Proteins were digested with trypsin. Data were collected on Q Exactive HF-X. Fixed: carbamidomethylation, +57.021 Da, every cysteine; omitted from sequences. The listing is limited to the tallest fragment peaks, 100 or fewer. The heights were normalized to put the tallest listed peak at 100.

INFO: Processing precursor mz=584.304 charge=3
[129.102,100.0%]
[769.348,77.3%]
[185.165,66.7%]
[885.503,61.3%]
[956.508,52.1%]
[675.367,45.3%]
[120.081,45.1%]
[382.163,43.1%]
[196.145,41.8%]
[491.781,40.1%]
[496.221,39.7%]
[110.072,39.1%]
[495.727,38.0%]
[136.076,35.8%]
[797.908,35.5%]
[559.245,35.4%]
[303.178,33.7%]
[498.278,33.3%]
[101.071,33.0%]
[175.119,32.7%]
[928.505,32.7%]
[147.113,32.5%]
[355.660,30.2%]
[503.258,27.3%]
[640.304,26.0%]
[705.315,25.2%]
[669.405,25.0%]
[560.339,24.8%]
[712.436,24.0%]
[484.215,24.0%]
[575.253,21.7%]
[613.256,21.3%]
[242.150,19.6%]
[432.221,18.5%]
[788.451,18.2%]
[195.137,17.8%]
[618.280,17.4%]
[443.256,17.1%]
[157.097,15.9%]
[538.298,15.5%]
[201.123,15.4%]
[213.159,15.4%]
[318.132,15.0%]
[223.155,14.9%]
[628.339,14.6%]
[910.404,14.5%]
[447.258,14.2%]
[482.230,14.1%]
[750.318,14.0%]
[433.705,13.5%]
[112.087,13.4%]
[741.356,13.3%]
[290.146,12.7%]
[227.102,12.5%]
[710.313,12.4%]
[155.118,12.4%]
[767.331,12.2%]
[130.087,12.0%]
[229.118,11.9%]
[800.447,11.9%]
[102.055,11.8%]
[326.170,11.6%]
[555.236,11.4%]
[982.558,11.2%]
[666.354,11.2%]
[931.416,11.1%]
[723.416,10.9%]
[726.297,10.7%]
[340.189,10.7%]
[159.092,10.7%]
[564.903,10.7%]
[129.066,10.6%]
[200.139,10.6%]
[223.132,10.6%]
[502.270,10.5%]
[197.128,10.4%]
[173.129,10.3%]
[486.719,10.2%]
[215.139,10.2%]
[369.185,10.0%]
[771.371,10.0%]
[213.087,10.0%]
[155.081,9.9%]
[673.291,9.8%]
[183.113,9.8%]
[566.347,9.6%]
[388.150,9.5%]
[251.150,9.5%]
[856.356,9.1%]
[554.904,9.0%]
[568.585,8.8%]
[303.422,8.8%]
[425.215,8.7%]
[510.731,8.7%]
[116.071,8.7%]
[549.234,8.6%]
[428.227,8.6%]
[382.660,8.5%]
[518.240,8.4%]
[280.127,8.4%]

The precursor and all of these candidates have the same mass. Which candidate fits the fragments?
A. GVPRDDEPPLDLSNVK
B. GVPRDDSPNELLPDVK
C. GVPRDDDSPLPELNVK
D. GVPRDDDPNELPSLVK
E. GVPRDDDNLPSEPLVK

GVPRDDEPPLDLSNVK (A).

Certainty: very strong, 99%
Interpreted peaks: 129.102 -> a2; 769.348 -> b7; 885.503 -> y8; 675.367 -> y6; 491.781 -> y9^2; 797.908 -> y14^2; 147.113 -> y1; 640.304 -> b6; 560.339 -> y5; 484.215 -> internal PRDD; 613.256 -> internal PRDDE; 788.451 -> y7; 443.256 -> y8^2; 157.097 -> b2; 447.258 -> y4; 482.230 -> b9^2; 433.705 -> b8^2; 112.087 -> R-NH3 immonium; 741.356 -> a7; 710.313 -> internal PRDDEP; 130.087 -> y1-NH3; 102.055 -> E immonium; 326.170 -> internal PLD; 982.558 -> y9; 369.185 -> internal PRD